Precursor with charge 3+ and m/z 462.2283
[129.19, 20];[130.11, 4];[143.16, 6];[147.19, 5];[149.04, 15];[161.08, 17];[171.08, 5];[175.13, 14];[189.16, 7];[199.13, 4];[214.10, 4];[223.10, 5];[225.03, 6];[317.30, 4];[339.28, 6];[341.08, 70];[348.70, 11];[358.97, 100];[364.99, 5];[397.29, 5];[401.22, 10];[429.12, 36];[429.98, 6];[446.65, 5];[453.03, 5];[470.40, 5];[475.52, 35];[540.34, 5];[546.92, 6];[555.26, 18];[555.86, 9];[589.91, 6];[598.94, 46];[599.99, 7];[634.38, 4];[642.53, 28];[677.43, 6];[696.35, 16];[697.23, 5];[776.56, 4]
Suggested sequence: TSSC(cam)GVVHRPER, probability 0.99
Modified residues: carbamidomethylation on C4 | Formula: C55H93N21O19S | Error: -3.4 ppm | Explained intensity: 34% | Bond coverage: 7 of 11 | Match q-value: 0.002 | Source protein: BLOC-1-related complex subunit 6 (BORCS6, Q96GS4) | Organism: Homo sapiens | Precursor neutral mass: 1383.663 Da
Labelled peaks: 161.08 a2, 171.08 b2-H2O, 175.13 y1, 189.16 b2, 397.29 y6(2+), 401.22 y3, 475.52 y8(2+), 540.34 y4-NH3, 555.26 y9(2+), 598.94 y10(2+), 642.53 y11(2+), 677.43 y5-NH3

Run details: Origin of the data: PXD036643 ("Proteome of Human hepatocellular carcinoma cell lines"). The sample was taken from Homo sapiens. Sample conditions: run type: fraction series; strain: HCCLM3; material: cultured cells; health: hepatocellular carcinoma; medium: DMEM with 10% fetal bovine serum; extract: whole-cell lysate tryptic peptides, high-pH reversed-phase fractionated; fraction: 2. Enzyme used for proteolysis: trypsin. Setup: Q Exactive HF, HCD. Fragment m/z values are accurate only to about 0.5.